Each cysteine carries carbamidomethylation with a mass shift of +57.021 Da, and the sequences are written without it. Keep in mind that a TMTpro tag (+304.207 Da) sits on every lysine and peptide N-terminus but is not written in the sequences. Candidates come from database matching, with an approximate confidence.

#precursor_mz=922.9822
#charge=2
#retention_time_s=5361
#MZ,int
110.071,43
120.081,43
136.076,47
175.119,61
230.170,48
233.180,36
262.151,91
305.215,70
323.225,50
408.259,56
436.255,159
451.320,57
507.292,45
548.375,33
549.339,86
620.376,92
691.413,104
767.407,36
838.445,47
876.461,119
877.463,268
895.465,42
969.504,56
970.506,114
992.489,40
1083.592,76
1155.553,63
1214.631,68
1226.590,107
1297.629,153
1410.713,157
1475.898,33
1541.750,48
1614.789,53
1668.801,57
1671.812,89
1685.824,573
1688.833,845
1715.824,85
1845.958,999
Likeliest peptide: MLAAYDLMIQESR (prob. 99%)
Modified residues: only the fixed ones
Elemental formula: C74[13C]7H134N18[15N]2O24S2
Calculated mass: 1843.9497 Da
Bond coverage: 7 of 12
Protein's organism: Rattus norvegicus
Residues the ladder does not order: Y5-D6, L7-E11
Peak assignments:
| m/z | ion |
|---|---|
| 436.26 | b1+ |
| 876.46 | y7+ |
| 691.41 | b4+ |
| 620.38 | b3+ |
| 262.15 | y2+ |
| 549.34 | b2+ |
| 305.22 | whole tag |
| 175.12 | y1+ |
| 969.50 | b6+ |
| 408.26 | a1+ |
| 136.08 | Y immonium |

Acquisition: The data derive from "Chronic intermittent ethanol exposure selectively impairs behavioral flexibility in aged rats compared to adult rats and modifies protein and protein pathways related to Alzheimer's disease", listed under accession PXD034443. Sample organism: Rattus norvegicus. Recorded for this sample: material: hippocampus; time: aged (70 weeks old at start); tmt mix: ethanol gavage and water gavage rats; fraction: 8. Peptides were produced with trypsin as the protease. Spectra from Q Exactive HF.